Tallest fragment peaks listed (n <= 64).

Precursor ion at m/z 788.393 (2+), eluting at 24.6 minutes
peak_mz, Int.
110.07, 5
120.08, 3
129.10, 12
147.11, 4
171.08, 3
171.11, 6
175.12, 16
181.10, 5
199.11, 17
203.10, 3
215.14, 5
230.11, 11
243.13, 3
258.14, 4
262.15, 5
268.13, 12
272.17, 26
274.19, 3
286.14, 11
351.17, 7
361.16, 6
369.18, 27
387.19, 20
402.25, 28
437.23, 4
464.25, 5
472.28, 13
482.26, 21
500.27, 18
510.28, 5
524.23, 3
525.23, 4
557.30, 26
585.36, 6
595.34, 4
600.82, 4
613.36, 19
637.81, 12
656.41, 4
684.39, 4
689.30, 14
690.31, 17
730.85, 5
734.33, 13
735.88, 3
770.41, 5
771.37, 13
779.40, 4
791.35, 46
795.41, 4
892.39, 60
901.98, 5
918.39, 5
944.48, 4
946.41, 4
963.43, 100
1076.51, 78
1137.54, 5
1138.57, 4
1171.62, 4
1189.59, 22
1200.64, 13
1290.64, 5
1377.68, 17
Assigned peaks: y1 at 175.12 | y2 at 274.19 | y4 at 402.25 | y7 at 734.33 | y8 at 791.35 | y9 at 892.39 | y10 at 963.43 | y11 at 1076.51 | y12 at 1189.59 | y13 at 1290.64 | y14 at 1377.68 | b2 at 199.11 | b3 at 286.14 | b4 at 387.19 | b5 at 500.27 | b6 at 613.36 | b7 at 684.39 | y10-NH3 at 946.41 | y15-H2O(2+) at 730.85 | b2-H2O at 181.10 | b3-H2O at 268.13 | b4-H2O at 369.18 | b5-H2O at 482.26 | b6-H2O at 595.34 | a2 at 171.11 | a3 at 258.14 | a5 at 472.28 | a6 at 585.36 | p-H2O(2+) at 779.40 | int(TL) at 215.14 | int(ATG) at 230.11
What it could be:
#1 PTSTLLATGGC(cam)DGAVR (prob. 0.99)
PTMs: carbamidomethylation on C11 | Elemental formula: C64H110N20O24S | Theoretical neutral mass: 1574.7723 Da | Bond coverage: 11 of 15 | From protein: Transducin beta-like protein 3 (TBL3, Q12788) | Position in protein: 119-134 | Order not fixed by the main ion series: P1-T2, G10-D12, G13-A14

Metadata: Organism of origin: Homo sapiens. Recorded for this sample: run type: fraction series; strain: Hep3B; material: cells; health: hepatocellular carcinoma; method: Q Exactive, data-dependent LC-MS/MS; fraction: fraction 14. The method of fragmentation was HCD.